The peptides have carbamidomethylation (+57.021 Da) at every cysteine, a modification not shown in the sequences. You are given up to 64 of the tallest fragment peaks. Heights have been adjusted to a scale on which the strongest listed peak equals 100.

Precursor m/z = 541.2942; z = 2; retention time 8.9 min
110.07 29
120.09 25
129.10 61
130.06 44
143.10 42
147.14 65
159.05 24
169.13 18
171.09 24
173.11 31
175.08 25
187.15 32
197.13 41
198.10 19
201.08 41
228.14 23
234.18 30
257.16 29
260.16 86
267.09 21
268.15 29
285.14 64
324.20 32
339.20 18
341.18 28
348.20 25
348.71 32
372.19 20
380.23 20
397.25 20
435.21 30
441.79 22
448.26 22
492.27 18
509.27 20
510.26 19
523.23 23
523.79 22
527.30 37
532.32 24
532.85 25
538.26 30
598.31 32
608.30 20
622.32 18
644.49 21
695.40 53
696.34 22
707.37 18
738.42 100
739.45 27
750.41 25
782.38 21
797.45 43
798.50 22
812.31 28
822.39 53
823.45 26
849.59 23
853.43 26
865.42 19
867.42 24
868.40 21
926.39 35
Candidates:
#1 FHSHVVDIK - 99%
Mods: none
Precursor mass error: +2.0 ppm
Matched intensity: 30%
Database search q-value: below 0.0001
Source protein: Short-chain dehydrogenase/reductase SDR (Nmar_1043, A9A3K7)
Organism: Nitrosopumilus maritimus
Interpreted peaks: 110.07 = immonium H, 129.10 = y1-H2O, 147.14 = y1, 257.16 = a2, 260.16 = y2, 267.09 = b2-H2O, 285.14 = b2, 372.19 = b3, 509.27 = b4, 532.32 = parent-H2O++, 608.30 = b5, 707.37 = b6, 797.45 = y7, 798.50 = y7 M+1, 822.39 = b7, 823.45 = b7 M+1

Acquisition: The sample was prepared from Nitrosopumilus maritimus SCM1. Experimental condition: strain: SCM1; material: whole cells; medium: trace metal clean medium with 1 mM ammonia. Cleavage enzyme: trypsin. Instrument of acquisition: Orbitrap Fusion. Fragments were measured at unit resolution, so match them within 0.5 m/z.